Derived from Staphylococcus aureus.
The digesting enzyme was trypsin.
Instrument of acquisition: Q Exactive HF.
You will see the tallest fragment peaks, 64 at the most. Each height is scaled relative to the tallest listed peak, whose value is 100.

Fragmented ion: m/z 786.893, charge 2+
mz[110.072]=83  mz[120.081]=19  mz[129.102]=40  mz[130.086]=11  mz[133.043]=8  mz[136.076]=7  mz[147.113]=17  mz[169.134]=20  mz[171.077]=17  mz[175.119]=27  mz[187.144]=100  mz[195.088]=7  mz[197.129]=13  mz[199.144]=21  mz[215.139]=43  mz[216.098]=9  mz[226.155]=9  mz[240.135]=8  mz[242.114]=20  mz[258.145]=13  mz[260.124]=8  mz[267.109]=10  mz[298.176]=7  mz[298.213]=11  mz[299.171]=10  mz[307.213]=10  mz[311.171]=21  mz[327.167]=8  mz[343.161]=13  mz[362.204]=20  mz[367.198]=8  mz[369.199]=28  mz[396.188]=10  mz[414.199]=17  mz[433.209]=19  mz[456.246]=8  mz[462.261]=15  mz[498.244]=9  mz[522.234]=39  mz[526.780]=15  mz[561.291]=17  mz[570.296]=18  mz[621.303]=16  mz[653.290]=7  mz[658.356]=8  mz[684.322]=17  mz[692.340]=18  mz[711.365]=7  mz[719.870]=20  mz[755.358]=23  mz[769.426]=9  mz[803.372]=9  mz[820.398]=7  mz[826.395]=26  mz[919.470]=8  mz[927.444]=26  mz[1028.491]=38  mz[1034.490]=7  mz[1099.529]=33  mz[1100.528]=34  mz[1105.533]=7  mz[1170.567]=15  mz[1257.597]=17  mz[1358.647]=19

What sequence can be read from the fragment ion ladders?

The precursor has m/z 786.893 and charge 2+, which gives a neutral mass of 1571.771 Da.

Stepping through the y ions from the C-terminus, beginning from water plus a proton (19.018):
y1 175.119: +156.101 = R
y3 369.199: +194.080 = a gap that could be G + H
y4 498.244: +129.045 = E
y5 684.322: +186.078 = W
y6 755.358: +71.036 = A
y7 826.395: +71.037 = A
y8 927.444: +101.049 = T
y9 1028.491: +101.047 = T
y10 1099.529: +71.038 = A
y11 1170.567: +71.038 = A
y12 1257.597: +87.030 = S
y13 1358.647: +101.050 = T
MH+ exceeds the last y ion by 214.13, corresponding to a gap that could be L/I + T

From these steps alone: <214.13>TSAATTAAWE<194.080>R.

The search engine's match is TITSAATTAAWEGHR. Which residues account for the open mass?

TI accounts for the 214.13 gap (calc. 214.132).
GH accounts for the 194.080 gap (calc. 194.080).
Calculated mass 1571.769 Da; observed 1571.771 Da.

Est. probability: 0.99
What each peak is:
m/z 110.072: imm(H)
m/z 175.119: y1
m/z 187.144: a2
m/z 195.088: int GH
m/z 197.129: b2-H2O
m/z 215.139: b2
m/z 242.114: int TSA-H2O
m/z 260.124: int TSA
m/z 298.176: b3-H2O
m/z 369.199: y3
m/z 456.246: b5-H2O
m/z 498.244: y4
m/z 684.322: y5
m/z 755.358: y6
m/z 826.395: y7
m/z 927.444: y8
m/z 1028.491: y9
m/z 1099.529: y10
m/z 1100.528: y10 isotope
m/z 1170.567: y11
m/z 1257.597: y12
m/z 1358.647: y13